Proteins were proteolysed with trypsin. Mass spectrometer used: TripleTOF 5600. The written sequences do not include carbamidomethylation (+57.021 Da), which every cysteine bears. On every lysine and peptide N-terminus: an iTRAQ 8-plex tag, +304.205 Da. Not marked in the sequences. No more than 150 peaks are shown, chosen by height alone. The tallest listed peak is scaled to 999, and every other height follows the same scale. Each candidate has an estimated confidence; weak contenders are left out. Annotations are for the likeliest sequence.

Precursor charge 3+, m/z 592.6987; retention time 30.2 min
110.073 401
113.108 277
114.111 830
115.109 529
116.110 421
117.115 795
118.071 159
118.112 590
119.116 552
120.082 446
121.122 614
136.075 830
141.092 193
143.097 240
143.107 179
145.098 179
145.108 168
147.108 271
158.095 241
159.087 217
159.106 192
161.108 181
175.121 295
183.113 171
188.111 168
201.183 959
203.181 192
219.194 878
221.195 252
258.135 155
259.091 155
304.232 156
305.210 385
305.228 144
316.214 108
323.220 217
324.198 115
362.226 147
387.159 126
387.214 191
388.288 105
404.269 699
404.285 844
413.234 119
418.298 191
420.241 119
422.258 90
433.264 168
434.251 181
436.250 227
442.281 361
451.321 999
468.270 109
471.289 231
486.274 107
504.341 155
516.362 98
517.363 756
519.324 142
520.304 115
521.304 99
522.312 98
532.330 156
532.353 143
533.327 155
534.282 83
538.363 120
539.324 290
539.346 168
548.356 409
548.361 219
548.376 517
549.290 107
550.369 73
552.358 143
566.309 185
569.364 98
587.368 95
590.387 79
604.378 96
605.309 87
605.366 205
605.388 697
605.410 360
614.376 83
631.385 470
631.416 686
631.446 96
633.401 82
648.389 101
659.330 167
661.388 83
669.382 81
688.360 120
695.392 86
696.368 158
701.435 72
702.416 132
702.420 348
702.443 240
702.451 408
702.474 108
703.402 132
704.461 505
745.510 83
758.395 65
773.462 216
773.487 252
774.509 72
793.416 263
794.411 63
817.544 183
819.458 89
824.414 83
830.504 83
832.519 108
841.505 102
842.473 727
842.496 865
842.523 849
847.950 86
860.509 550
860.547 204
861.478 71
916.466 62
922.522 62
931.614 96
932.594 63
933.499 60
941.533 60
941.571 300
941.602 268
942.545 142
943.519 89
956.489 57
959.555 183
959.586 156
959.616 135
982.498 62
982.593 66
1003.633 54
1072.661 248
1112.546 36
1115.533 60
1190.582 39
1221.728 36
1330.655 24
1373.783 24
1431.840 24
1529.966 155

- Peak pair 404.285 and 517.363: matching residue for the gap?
  With a residue mass of 113.084, leucine or isoleucine (L/I) matches the gap of 113.078.

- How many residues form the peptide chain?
  It contains 12 residues.

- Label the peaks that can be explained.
  451.32 is y1 +K, 548.38 is y2 +P, 605.39 is y3 +G, 704.46 is y4 +V, 817.54 is y5 +I, 1003.63 is y7 +SV, 404.29 is b1 +V, 517.36 is b2 +I, 631.42 is b3 +N, 702.44 is b4 +A, 773.49 is b5 +A, 860.51 is b6 +S, 959.59 is b7 +V, 1072.66 is b8 +I, 614.38 is b3-NH3, 842.50 is b6-H2O, 941.57 is b7-H2O, 942.55 is b7-NH3, 832.52 is a6, 305.21 is tag ion, 113.11 is reporter, 114.11 is reporter, 115.11 is reporter, 116.11 is reporter, 117.12 is reporter, 118.11 is reporter, 119.12 is reporter, 121.12 is reporter

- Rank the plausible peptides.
  VINAASVIVGPK, 99%

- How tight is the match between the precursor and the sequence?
  The error is -21.8 ppm relative to the theoretical m/z of 592.7116.

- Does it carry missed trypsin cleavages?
  Count: 0.

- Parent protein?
  NADH:ubiquinone oxidoreductase intermediate-associated protein 30 domain-containing protein (Ahy_B10g106561, A0A444XBU1), residues 186 to 197.